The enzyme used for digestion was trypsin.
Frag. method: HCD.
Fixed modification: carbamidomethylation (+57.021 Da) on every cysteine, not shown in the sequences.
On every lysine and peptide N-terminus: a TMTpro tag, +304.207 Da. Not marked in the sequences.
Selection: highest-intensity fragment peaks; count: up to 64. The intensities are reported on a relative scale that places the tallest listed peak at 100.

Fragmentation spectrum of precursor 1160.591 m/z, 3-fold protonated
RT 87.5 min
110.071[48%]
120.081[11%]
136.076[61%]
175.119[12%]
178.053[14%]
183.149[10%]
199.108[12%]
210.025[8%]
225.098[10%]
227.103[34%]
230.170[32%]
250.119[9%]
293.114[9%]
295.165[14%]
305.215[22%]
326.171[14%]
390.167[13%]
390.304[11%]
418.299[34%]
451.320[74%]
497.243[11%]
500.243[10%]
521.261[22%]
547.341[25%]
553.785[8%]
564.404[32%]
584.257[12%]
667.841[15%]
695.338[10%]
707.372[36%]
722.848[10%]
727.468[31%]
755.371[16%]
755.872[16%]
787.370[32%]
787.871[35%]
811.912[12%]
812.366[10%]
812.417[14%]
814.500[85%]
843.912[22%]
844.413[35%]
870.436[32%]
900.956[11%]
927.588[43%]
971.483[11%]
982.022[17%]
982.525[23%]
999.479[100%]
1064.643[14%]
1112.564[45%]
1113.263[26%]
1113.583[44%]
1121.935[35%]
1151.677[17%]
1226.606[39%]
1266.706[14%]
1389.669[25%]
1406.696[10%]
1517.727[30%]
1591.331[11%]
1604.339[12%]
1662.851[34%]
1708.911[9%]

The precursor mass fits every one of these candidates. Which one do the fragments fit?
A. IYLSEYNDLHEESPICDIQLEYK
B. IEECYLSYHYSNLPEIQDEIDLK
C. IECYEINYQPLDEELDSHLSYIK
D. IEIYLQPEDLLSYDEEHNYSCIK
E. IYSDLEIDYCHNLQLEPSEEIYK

Candidate C, IECYEINYQPLDEELDSHLSYIK. b and y ions with a match: 2 for A, 6 for B, 18 for C, 5 for D and 4 for E.

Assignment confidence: 99%
Explained peaks:
imm H 110.071
imm Y 136.076
internal SH 225.098
internal YE 293.114
intact tag 305.215
internal PLD 326.171
a1 390.304
b1 418.299
y1 451.320
b2 547.341
y2 564.404
internal PLDEE 584.257
b3 707.372
y3 727.468
y4 814.500
b4 870.436
y5 927.588
a5 971.483
y14(2+) 982.022
y14(2+) M+1 982.525
b5 999.479
y6 1064.643
b6 1112.564
y7 1151.677
b7 1226.606
y8 1266.706
b8 1389.669
b9 1517.727